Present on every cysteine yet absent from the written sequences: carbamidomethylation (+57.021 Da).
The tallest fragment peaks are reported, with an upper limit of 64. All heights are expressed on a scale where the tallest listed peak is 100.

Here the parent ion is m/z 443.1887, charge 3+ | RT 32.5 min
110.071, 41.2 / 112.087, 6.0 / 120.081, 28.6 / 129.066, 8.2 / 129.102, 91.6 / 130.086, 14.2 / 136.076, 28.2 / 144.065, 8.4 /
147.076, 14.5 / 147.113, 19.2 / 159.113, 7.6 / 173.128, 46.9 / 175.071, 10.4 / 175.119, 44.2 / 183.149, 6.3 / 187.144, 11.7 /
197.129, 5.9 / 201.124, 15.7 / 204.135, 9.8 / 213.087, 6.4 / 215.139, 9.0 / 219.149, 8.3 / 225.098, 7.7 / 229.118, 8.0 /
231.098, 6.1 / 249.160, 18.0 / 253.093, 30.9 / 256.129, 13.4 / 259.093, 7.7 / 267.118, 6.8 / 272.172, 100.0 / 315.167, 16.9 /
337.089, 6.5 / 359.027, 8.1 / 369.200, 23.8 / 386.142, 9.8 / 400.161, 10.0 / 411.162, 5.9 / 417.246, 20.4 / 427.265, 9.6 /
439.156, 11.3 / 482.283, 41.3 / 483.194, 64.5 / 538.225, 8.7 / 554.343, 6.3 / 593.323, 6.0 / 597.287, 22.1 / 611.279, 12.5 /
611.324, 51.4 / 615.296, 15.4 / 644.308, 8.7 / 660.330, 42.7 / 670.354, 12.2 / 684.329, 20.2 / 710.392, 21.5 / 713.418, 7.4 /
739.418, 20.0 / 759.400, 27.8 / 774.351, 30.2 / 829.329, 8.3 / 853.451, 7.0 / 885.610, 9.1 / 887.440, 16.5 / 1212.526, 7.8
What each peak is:
immonium H	110.071
immonium F	120.081
y(1)-H2O	129.102
y(1)-NH3	130.086
y(1)	147.113
y(2)	204.135
a(2)	225.098
b(2)	253.093
y(3)-H2O	315.167
b(3)	400.161
y(7)	829.329
y(10)	1212.526
Proposed peptide: DHFVEDDHQ(+0.98)GK [0.60]; else something else [0.40]

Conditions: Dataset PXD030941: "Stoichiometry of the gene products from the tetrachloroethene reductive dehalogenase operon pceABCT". Cell-free extracts and soluble and membrane fractions from cultures grown on H2 with tetrachloroethene were analysed by discovery shotgun proteomics. These runs guided peptide selection for a targeted, heavy-peptide quantification. Proteins were proteolysed with trypsin. Measured on Orbitrap Exploris 480.